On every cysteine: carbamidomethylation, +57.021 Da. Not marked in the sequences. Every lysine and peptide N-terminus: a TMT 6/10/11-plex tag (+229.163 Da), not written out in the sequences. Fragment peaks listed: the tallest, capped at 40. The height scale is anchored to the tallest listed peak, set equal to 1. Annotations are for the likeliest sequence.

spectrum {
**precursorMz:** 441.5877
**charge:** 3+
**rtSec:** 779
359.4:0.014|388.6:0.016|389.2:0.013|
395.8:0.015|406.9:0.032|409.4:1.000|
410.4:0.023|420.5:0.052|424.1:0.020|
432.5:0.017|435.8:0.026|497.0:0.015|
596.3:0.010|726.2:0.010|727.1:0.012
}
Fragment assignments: {"p-H2O+++": 435.8}
Rank 1: QQLQVQGHR - 90%
Theoretical neutral mass: 1321.7418 Da
Precursor error: -0.4 ppm
Matched intensity: 2%
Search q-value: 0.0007
Protein match: Protein fantom (Rpgrip1l, Q8CG73)

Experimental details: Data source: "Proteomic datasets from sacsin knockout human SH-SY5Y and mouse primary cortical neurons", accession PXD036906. The sample analysed here came from Mus musculus. The study asks how loss of sacsin, the protein mutated in the inherited cerebellar ataxia ARSACS, causes cellular deficits. Sacsin knockout and wild type human SH-SY5Y cells and mouse primary cortical neurons were profiled by proteome, phosphoproteome, kinome and surfaceome analyses. The single run here is a TMT-multiplexed primary neuron proteome search result that combines both genotypes. Protein cleavage by trypsin. Peptides were fragmented with CID. Fragment m/z values are accurate only to about 0.5.